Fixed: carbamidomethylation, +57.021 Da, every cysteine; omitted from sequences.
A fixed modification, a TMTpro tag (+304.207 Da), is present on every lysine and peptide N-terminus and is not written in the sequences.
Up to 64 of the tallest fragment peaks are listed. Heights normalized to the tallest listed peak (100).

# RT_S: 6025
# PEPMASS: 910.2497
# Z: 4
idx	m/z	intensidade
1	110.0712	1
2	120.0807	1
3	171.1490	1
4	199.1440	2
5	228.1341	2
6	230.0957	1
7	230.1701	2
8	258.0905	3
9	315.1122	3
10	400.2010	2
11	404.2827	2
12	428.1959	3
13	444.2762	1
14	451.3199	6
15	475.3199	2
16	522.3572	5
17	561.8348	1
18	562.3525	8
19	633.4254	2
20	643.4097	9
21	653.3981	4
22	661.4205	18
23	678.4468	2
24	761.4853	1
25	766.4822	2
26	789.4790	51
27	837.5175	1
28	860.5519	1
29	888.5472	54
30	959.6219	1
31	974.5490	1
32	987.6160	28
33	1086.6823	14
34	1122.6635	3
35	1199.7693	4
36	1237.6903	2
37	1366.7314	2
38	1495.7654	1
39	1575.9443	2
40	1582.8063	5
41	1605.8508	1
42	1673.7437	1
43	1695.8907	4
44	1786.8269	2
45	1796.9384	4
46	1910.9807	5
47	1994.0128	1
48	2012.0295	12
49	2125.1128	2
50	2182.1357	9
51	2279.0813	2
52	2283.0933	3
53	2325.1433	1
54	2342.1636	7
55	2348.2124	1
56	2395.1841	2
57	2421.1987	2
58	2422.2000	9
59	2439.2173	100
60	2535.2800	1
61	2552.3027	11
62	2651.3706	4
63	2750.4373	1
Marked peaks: y1+ = 451.3199, y2+ = 522.3572, y3+ = 653.3981, y4+ = 766.4822, y5+ = 837.5175, y7+ = 1122.6635, y7++ = 561.8348, y8+ = 1237.6903, y9+ = 1366.7314, y10+ = 1495.7654, y11+ = 1582.8063, y12+ = 1695.8907, y13+ = 1796.9384, y14+ = 1910.9807, y15+ = 2012.0295, y16+ = 2125.1128, y17+ = 2182.1357, y18+ = 2342.1636, y19+ = 2439.2173, y20+ = 2552.3027, y21+ = 2651.3706, y22+ = 2750.4373, b1+ = 404.2827, b2+ = 475.3199, b3+ = 562.3525, b4+ = 661.4205, b5+ = 789.4790, b6+ = 888.5472, b7+ = 987.6160, b8+ = 1086.6823, b9+ = 1199.7693, y15-H2O+ = 1994.0128, y18-NH3+ = 2325.1433, y19-H2O+ = 2421.1987, y19-NH3+ = 2422.2000, y20-NH3+ = 2535.2800, b4-H2O+ = 643.4097, a4+ = 633.4254, a5+ = 761.4853, a6+ = 860.5519, a7+ = 959.6219, int. VV-CO = 171.1490, int. VV = 199.1440, int. VQ = 228.1341, int. PC-CO = 230.0957, int. PC = 258.0905, int. PCG = 315.1122, int. IPCG = 428.1959
ID: VASVQVVVIPCGITNTLSEEDREALMAK, confident
Modified residues: only the fixed ones; Formula: C145[13C]14H271N37[15N]4O50S2; Bonds covered: 26 of 27; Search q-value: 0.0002; Precursor neutral mass: 3636.970 Da; Stretches of unproven order: R22-E23

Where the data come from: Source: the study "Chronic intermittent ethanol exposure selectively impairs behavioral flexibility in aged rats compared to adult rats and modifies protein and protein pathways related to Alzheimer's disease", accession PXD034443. Sample from Rattus norvegicus. The sample: material: hippocampus; time: young adult (8 weeks old at start); tmt mix: ethanol gavage and water gavage rats; fraction: 7. Proteins were proteolysed with trypsin. Source instrument: Q Exactive HF.